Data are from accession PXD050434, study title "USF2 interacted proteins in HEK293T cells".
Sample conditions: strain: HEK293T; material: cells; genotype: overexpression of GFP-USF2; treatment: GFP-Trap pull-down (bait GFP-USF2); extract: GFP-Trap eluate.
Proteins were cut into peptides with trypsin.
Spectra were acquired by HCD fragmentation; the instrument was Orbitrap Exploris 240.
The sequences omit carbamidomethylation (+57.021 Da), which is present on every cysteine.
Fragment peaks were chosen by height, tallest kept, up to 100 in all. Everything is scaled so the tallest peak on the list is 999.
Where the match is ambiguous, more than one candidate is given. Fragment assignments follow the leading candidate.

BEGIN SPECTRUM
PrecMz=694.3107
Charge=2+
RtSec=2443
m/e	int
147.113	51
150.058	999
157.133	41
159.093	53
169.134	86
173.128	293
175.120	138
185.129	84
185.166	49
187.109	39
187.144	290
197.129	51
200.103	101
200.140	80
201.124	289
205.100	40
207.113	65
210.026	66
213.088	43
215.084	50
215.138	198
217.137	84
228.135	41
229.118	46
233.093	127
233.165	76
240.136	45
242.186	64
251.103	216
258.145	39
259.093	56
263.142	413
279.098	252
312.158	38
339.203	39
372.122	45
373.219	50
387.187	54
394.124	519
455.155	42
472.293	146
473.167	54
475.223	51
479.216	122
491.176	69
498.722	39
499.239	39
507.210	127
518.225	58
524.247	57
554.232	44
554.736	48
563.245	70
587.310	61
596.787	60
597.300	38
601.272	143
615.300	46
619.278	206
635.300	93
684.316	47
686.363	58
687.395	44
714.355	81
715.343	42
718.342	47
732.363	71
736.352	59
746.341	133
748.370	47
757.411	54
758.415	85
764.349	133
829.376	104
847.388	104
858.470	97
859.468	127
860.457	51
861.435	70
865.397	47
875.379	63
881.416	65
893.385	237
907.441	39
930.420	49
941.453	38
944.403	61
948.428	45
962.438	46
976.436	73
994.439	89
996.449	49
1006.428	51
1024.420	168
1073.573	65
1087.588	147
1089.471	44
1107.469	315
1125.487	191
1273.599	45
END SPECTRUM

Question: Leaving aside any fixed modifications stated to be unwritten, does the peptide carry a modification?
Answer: No, none to report.

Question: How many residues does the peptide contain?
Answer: 11 residues long.

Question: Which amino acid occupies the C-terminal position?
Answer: M, that is, methionine.

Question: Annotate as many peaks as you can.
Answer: 150.058: y1 | 263.142: y2 | 881.416: y7 | 279.098: b2 | 394.124: b3 | 507.210: b4 | 635.300: b5 | 764.349: b6 | 893.385: b7 | 1024.420: b8 | 1125.487: b9 | 563.245: b9^2 | 746.341: b6-18 | 875.379: b7-18 | 1006.428: b8-18 | 1107.469: b9-18 | 554.232: b9-18^2 | 554.736: b9-17^2 | 251.103: a2 | 479.216: a4 | 736.352: a6 | 865.397: a7 | 187.144: internal-TL-28 | 197.129: internal-TL-18 | 201.124: internal-DL-28 | 205.100: internal-MT-28 | 215.084: internal-MT-18 | 215.138: internal-TL | 229.118: internal-DL | 233.093: internal-MT | 240.136: internal-KE-18 | 242.186: internal-LK | 258.145: internal-KE | 259.093: internal-EE | 387.187: internal-KEE | 475.223: internal-EMTL | 518.225: internal-KEEM

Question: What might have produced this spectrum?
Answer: YDDLKEEMTLM (prob. 0.99)

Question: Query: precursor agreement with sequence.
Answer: The m/z should be 694.3096 in theory, so the error is +1.5 ppm.

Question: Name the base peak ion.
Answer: Peak at m/z 150.058, assigned y1: the last residue (M), charge 1+.